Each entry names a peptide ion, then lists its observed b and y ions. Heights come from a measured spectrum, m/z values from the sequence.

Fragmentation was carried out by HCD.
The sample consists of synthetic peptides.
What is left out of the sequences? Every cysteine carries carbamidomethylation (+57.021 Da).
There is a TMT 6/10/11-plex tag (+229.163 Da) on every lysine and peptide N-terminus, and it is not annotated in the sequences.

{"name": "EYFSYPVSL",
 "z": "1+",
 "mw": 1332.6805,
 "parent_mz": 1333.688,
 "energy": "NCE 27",
 "mz_array": [359.213,415.255,522.276,578.318,669.345,756.377,919.440,975.482,1016.493,1115.561,1202.593],
 "intensity_array": [80,80,130,40,230,400,1000,10,50,210,120],
 "label": ["b1+","y4+","b2+","y5+","b3+","b4+","b5+","y8+","b6+","b7+","b8+"]}

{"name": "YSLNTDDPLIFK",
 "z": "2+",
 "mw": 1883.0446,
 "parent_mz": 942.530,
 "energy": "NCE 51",
 "mz_array": [376.276,393.234,480.266,523.344,593.350,636.428,707.393,749.512,808.440,846.565,923.467,1038.494],
 "intensity_array": [420,1000,890,280,220,70,210,20,30,20,80,100],
 "label": ["y1+","b1+","b2+","y2+","b3+","y3+","b4+","y4+","b5+","y5+","b6+","b7+"]}

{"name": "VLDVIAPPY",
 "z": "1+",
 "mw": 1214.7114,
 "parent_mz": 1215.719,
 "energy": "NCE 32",
 "mz_array": [279.134,329.239,376.187,442.323,557.350,656.418,769.502,840.539,937.592],
 "intensity_array": [80,90,190,70,690,720,920,1000,30],
 "label": ["y2+","b1+","y3+","b2+","b3+","b4+","b5+","b6+","b7+"]}

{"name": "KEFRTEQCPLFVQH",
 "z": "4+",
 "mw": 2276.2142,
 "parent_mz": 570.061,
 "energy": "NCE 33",
 "mz_array": [156.077,284.135,294.218,358.739,370.708,383.204,417.248,459.935,513.278,530.272,545.629,583.324,625.369,632.346,643.356,665.369,689.398,708.055,716.471,740.409,769.414,817.940,874.482,948.016,997.550],
 "intensity_array": [1000,50,10,20,10,30,50,40,540,30,290,700,50,300,10,80,40,60,20,30,160,50,410,250,50],
 "label": ["y1+","y2+","b1++","b2++","y6++","y3+","b6+++","b7+++","b8+++","y4+","b9+++","b10+++","b6++","b11+++","y5+","b12+++","b7++","b13+++","b2+","y6+","b8++","b9++","b10++","b11++","b12++"]}

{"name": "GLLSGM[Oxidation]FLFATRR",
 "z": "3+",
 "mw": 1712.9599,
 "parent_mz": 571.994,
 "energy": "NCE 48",
 "mz_array": [166.114,175.119,252.156,287.192,325.690,331.220,382.232,400.276,455.767,503.305,513.360,600.392,650.373,657.413,763.457,804.449],
 "intensity_array": [100,1000,50,317,83,33,67,883,50,100,500,350,117,883,33,67],
 "label": ["y2++","y1+","y4++","b1+","y5++","y2+","y6++","b2+","y7++","y4+","b3+","b4+","y5+","b5+","y6+","b6+"]}

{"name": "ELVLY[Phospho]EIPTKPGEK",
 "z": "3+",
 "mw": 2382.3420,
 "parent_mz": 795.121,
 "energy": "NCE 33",
 "mz_array": [359.213,376.276,472.297,508.829,571.365,607.879,659.393,664.421,684.449,850.457,862.986,906.999,956.534,1013.076,1056.522,1169.606,1214.751],
 "intensity_array": [150,530,190,100,270,1000,580,140,140,100,150,160,90,90,150,170,110],
 "label": ["b1+","y1+","b2+","y5++","b3+","y7++","y4+","y8++","b4+","y10++","b10++","y11++","y12++","y13++","b6+","b7+","y7+"]}

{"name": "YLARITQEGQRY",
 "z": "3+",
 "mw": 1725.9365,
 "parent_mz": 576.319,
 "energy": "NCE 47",
 "mz_array": [182.081,338.182,367.232,393.234,474.297,506.318,523.262,538.327,577.355,602.848,611.320,631.359,652.305,667.862,695.388,773.439,780.363,881.411,994.495],
 "intensity_array": [130,80,180,1000,70,1000,370,130,570,120,30,100,180,60,130,30,160,280,140],
 "label": ["y1+","y2+","b4++","b1+","b6++","b2+","y4+","b7++","b3+","b8++","y10++","b9++","y5+","y11++","b10++","b11++","y6+","y7+","y8+"]}

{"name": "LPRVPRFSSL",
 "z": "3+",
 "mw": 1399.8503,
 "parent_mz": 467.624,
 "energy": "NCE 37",
 "mz_array": [132.102,219.134,298.708,343.254,348.242,396.768,474.819,529.809,548.353,596.408,609.336,706.388,805.457],
 "intensity_array": [550,380,860,1000,210,50,70,390,30,40,50,700,290],
 "label": ["y1+","y2+","b3++","b1+","b4++","b5++","b6++","y9++","b7++","b3+","y5+","y6+","y7+"]}

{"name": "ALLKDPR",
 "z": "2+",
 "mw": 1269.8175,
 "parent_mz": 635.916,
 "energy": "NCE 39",
 "mz_array": [175.119,272.172,301.207,414.291,500.334,527.375,884.633,999.660],
 "intensity_array": [160,1000,40,50,40,30,30,220],
 "label": ["y1+","y2+","b1+","b2+","b5++","b3+","b4+","b5+"]}